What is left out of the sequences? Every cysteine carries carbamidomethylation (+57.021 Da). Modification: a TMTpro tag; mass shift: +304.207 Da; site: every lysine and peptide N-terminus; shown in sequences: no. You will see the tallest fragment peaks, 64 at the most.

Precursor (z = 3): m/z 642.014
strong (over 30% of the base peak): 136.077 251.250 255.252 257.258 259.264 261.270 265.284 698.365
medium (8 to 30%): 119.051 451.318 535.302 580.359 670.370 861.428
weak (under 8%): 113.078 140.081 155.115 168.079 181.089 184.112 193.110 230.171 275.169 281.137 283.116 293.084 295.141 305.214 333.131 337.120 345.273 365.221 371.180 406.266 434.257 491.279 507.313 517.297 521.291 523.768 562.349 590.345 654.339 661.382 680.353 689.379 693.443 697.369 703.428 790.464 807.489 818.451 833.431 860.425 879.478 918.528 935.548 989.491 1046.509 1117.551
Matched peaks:
mz,ion
451.318,y1
580.359,y2
693.443,y3
807.489,y4
935.548,y6
434.257,b1
535.302,b2
698.365,b3
861.428,b4
989.491,b5
1046.509,b6
1117.551,b7
562.349,y2-H2O
790.464,y4-NH3
918.528,y6-NH3
517.297,b2-H2O
680.353,b3-H2O
406.266,a1
507.313,a2
670.370,a3
833.431,a4
136.077,imm. Y
305.214,tag ion
Peptide matches:
1) ETYYQGANLEK [very high, 99%]
Molecular formula: C74[13C]14H136N16[15N]4O27
Theoretical neutral mass: 1923.0235 Da
Protein: Emopamil-binding protein-like (Ebpl, G3H8Q7)
Taxon: Cricetulus griseus

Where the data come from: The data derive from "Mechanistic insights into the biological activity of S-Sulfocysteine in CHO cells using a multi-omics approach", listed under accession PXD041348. The biological source of the sample is Cricetulus griseus. Recorded for this sample: run type: fraction series; strain: CHO-K1 GS; material: cells; extract: tryptic peptides, high pH reversed-phase fraction; fraction: fraction 2. The sample was digested using trypsin. MS instrument: timsTOF Pro.